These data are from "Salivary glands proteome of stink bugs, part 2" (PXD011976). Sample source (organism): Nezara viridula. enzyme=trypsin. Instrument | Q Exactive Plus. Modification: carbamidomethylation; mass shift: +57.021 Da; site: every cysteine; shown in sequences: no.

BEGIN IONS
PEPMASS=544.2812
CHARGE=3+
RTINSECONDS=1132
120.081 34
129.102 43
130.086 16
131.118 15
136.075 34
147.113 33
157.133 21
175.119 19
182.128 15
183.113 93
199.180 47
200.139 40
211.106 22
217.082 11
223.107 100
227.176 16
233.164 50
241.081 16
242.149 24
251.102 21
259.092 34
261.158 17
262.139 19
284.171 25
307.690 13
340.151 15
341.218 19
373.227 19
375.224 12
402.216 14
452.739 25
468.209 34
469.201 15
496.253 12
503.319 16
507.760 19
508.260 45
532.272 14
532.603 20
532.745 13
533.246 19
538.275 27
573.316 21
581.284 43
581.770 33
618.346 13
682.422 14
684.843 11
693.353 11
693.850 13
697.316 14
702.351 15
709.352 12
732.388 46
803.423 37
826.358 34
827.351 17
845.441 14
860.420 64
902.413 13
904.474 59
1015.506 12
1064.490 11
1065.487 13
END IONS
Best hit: QVEELQTANDKLDK, 0.99
PTMs: none
Mass error: +0.5 ppm
Bonds covered: 10 of 13
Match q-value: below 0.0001
Protein match: Myosin motor domain-containing protein (NEZAVI_LOCUS5742, A0A9P0EHI9)
Protein's organism: Nezara viridula
Residues whose order the peaks leave open: Q1-V2, L5-Q6
Peak assignments:
129.102: y1-H2O
130.086: y1-NH3
147.113: y1
200.139: a2
211.106: b2-NH3
262.139: y2
340.151: b3-NH3
375.224: y3
402.216: y7 2+
452.739: y8 2+
468.209: b4-H2O
503.319: y4
507.760: y9-H2O 2+
508.260: y9-NH3 2+
538.275: prec-H2O 3+
573.316: y10 2+
618.346: y5
693.353: y12-H2O 2+
693.850: y12-H2O 2+ iso1
702.351: y12 2+
709.352: b6-H2O
732.388: y6
803.423: y7
904.474: y8
1015.506: y9-NH3